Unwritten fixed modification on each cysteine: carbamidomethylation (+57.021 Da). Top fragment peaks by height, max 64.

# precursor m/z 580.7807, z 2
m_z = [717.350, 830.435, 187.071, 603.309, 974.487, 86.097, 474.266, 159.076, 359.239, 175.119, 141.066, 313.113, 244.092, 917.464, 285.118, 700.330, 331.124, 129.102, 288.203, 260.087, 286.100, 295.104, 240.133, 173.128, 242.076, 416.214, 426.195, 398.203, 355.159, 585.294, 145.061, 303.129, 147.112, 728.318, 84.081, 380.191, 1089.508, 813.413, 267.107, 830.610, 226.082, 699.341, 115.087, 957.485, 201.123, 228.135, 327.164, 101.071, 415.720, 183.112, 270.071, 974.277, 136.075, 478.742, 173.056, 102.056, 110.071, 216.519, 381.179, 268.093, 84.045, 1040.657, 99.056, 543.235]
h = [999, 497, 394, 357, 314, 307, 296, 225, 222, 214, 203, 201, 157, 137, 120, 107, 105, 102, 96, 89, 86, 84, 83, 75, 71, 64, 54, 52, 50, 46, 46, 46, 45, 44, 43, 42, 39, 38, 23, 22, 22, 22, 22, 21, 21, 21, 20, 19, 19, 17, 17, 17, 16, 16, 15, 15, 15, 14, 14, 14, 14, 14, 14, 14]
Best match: ADGSLNEDALR
Confidence in the match: 99%
Other contenders: none close
PTMs: none
Explained intensity: 80%
Bonds covered: 10 of 10
Protein's organism: Nasonia vitripennis
Residues whose order the peaks leave open: none
Annotation:
ion	m/z
imm E-H2O	84.045
imm L/I	86.097
imm E	102.056
int. GS	145.061
a2	159.076
int. DG	173.056
int. SL-CO	173.128
y1	175.119
int. SL-H2O	183.112
b2	187.071
int. SL	201.123
b3-H2O	226.082
int. LN	228.135
int. DGS-H2O	242.076
b3	244.092
int. DGS	260.087
y2	288.203
a4	303.129
b4-H2O	313.113
b4	331.124
y3	359.239
y7^2	415.720
b5-H2O	426.195
y4	474.266
y9-H2O^2	478.742
y5-H2O	585.294
y5	603.309
y6-H2O	699.341
y6-NH3	700.330
y6	717.350
y7-NH3	813.413
y7	830.435
y8	917.464
y9	974.487
y10	1089.508

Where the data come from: Sampled organism(s): Nasonia vitripennis. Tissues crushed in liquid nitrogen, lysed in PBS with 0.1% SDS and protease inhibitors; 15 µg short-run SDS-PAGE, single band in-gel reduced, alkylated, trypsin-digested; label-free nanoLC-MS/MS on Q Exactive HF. The peptides come from proteins digested with trypsin. Mass spectrometer: Q Exactive HF.